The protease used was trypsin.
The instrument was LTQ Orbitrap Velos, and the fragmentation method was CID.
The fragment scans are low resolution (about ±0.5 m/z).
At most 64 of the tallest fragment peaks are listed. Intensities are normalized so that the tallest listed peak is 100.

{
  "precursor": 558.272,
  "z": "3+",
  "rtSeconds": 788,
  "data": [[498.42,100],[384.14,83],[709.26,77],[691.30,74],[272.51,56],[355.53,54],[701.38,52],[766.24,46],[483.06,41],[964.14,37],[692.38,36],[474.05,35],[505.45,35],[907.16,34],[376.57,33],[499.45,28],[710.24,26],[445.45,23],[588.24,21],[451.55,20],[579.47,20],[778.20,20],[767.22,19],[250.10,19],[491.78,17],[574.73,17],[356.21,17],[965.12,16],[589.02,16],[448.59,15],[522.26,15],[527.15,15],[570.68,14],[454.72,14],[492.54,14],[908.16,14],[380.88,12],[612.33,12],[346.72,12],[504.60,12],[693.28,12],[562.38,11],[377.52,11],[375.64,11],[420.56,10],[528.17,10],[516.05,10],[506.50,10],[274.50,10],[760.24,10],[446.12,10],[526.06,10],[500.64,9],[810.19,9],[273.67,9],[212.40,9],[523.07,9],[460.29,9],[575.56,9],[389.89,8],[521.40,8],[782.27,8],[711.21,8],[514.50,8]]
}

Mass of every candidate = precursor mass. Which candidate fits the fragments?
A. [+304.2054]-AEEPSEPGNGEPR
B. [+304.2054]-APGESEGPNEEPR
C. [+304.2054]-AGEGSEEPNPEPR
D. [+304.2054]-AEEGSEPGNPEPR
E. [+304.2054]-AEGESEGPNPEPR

E, namely [+304.2054]-AEGESEGPNPEPR. Matches (b and y ions) = 3 for A, 2 for B, 10 for C, 13 for D and 17 for E.

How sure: very strong
Matched peaks: 355.53 = y6++, 384.14 = y7++ or y3-NH3, 483.06 = b7++, 491.78 = y9++, 498.42 = y4, 499.45 = y4 isotope, 505.45 = b2, 506.50 = b2 isotope, 562.38 = b3, 588.24 = b9++, 612.33 = y5, 691.30 = b4, 692.38 = b4 isotope, 701.38 = b11++, 709.26 = y6, 710.24 = y6 isotope, 760.24 = b5-H2O, 766.24 = y7, 767.22 = y7 isotope, 778.20 = b5, 907.16 = b6, 908.16 = b6 isotope